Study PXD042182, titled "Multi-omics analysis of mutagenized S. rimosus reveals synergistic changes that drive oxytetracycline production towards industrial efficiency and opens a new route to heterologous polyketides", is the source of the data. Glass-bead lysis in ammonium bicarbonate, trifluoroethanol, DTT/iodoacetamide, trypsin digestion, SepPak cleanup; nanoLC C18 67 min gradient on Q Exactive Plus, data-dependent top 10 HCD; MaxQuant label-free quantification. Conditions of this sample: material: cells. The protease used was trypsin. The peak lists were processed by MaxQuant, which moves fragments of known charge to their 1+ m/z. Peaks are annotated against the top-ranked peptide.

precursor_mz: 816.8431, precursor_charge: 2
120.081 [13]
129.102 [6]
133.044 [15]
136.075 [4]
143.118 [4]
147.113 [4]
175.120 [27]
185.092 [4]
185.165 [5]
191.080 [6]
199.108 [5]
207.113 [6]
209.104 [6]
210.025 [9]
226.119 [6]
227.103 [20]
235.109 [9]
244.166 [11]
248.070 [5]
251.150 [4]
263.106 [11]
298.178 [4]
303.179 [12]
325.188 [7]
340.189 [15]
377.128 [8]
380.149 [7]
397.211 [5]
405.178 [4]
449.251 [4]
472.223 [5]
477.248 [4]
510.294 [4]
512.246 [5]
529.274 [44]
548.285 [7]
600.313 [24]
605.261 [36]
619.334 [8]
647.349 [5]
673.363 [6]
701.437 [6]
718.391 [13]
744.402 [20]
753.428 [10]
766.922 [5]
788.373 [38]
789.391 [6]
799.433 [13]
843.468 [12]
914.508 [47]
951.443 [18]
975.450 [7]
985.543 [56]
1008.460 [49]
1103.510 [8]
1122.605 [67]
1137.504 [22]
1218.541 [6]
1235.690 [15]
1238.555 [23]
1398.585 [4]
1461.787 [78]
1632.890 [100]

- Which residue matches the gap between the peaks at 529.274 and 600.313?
  Spacing 71.039 -> alanine (A), residue mass 71.037.

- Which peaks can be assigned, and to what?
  {"175.120": "y1 +R", "303.179": "y2 +Q", "529.274": "y4 +PE", "600.313": "y5 +A", "788.373": "y7 +GM", "951.443": "y8 +Y", "1008.460": "y9 +G", "1137.504": "y10 +E", "1238.555": "y11 +T", "1398.585": "y12 +C(+57.02)", "235.109": "b2 +FS", "512.246": "y4-NH3", "377.128": "b3-H2O", "207.113": "a2", "120.081": "immonium F", "133.044": "immonium C(cam)", "136.075": "immonium Y"}

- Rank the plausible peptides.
  * FSC(+57.02)TEGYGMAPEQR	0.99

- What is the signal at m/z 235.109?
  The signal at m/z 235.109 is annotated b2: the first 2 residues (FS), charge 1+.

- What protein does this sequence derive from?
  Nucleic acid/nucleotide deaminase of polymorphic system toxin (SRIMR7_10590, A0ABY3YZ05), residues 187 to 200.